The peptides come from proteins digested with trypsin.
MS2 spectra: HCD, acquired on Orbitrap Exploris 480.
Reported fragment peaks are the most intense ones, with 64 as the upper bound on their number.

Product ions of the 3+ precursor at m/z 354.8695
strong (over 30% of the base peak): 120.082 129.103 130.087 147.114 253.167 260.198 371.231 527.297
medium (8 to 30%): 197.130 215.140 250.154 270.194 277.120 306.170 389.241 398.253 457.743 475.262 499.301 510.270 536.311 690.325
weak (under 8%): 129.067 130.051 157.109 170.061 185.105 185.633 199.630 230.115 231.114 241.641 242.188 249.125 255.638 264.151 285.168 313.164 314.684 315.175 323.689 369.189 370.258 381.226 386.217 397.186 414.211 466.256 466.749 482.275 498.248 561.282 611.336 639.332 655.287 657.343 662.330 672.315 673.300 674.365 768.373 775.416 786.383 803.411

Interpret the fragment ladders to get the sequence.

From precursor m/z 354.8695 and charge 3+, the neutral mass comes to 1061.587 Da.

y series, reading in from the C-terminus, initial value water plus a proton (19.018):
y1 147.114: +128.096 = K
y2 260.198: +113.084 = L/I
y3 389.241: +129.043 = E
y4 536.311: +147.070 = F
Difference between MH+ and the last y ion: 526.28 = an unresolved gap

Reading the b ions from the N-terminus, with a proton (1.007) as the start:
b2 270.194: +269.187 = a gap consistent with L/I + R
b3 398.253: +128.059 = Q
b4 527.297: +129.044 = E
b5 674.365: +147.068 = F
b6 803.411: +129.046 = E
Gap between the last b ion and the whole peptide (MH+, less water): 241.17 = a gap consistent with K + L/I

These steps get as far as <gap 269.187>QEFELK, leaving the gaps open. Mass does not tell L from I, so L stands for either.

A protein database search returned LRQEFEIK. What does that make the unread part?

LR accounts for the 269.187 gap (calc. 269.185).
Calculated mass 1061.587 Da; observed 1061.587 Da.

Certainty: 0.99
Peak annotations: 120.082: immonium F | 129.103: y1-H2O+ | 130.087: y1-NH3+ | 147.114: y1+ | 199.630: b3++ | 242.188: y2-H2O+ | 249.125: internal EF-CO | 253.167: b2-NH3+ | 255.638: b4-NH3++ | 260.198: y2+ | 264.151: b4++ | 270.194: b2+ | 277.120: internal EF | 285.168: internal RQ | 370.258: a3+ | 371.231: y3-H2O+ | 381.226: b3-NH3+ | 389.241: y3+ | 398.253: b3+ | 414.211: internal RQE | 466.256: y7-H2O++ | 466.749: y7-NH3++ | 475.262: y7++ | 499.301: a4+ | 510.270: b4-NH3+ | 527.297: b4+ | 536.311: y4+ | 561.282: internal RQEF | 657.343: b5-NH3+ | 674.365: b5+ | 775.416: a6+ | 786.383: b6-NH3+ | 803.411: b6+